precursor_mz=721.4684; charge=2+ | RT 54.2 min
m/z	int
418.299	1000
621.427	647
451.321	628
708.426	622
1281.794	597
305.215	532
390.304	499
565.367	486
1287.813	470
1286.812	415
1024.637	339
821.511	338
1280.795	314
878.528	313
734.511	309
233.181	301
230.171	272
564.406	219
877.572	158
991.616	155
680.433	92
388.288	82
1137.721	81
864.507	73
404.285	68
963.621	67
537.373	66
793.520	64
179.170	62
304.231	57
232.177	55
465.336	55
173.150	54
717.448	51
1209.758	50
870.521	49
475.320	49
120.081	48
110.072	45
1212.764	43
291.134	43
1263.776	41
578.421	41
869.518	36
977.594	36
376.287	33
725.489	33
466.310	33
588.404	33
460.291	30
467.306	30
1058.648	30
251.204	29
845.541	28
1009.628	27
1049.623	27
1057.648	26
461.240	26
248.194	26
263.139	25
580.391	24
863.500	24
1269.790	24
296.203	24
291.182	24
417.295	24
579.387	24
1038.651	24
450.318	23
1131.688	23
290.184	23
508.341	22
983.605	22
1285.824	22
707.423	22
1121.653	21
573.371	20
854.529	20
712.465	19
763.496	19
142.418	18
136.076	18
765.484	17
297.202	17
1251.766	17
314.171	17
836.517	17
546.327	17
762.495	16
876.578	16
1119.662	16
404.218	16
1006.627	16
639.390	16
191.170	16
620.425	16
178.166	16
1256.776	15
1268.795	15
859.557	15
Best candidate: (tmtpro)-IFE(me)LGLK(tmtpro) - 0.90
Modified residues: a TMTpro tag on the N-terminus, methylation on E3 and a TMTpro tag on K7
Monoisotopic mass: 1440.9201 Da
Precursor mass error: +1.5 ppm
Intensity explained: 60%
Source protein: Cleavage stimulation factor subunit 3 (CSTF3, Q12996)
Neutral mass: 1440.922 Da
Marked peaks: 451.321 y1 | 564.406 y2 | 621.427 y3 | 734.511 y4 | 877.572 y5 | 1024.637 y6 | 418.299 b1 | 565.367 b2 | 708.426 b3 | 821.511 b4 | 878.528 b5 | 991.616 b6 | 859.557 y5-H2O | 1006.627 y6-H2O | 390.304 a1 | 537.373 a2 | 680.433 a3 | 793.520 a4 | 963.621 a6 | 712.465 precursor-H2O²⁺ | 263.139 internal FE(me)-CO | 291.134 internal FE(me) | 314.171 internal E(me)LG | 404.218 internal FE(me)L | 461.240 internal FE(me)LG | 120.081 F immonium | 305.215 whole tag

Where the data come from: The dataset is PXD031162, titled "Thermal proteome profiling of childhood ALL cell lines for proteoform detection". The biological source of the sample is Homo sapiens. Thermal proteome profiling of 20 childhood B cell precursor acute lymphoblastic leukemia cell lines was used to detect functional proteoform groups from peptide melting curves and to link proteoform thermal stability to drug sensitivity. Each TMTpro 16-plex set combines eight heating temperatures (41–63 °C) of two cell lines and was deeply fractionated by HiRIEF before LC-MS/MS. Conditions of this sample: material: cells; health: childhood B cell precursor acute lymphoblastic leukemia; extract: soluble protein after heat treatment; fraction: 56. The digesting enzyme was trypsin. Fragmentation: HCD; instrument: Q Exactive HF.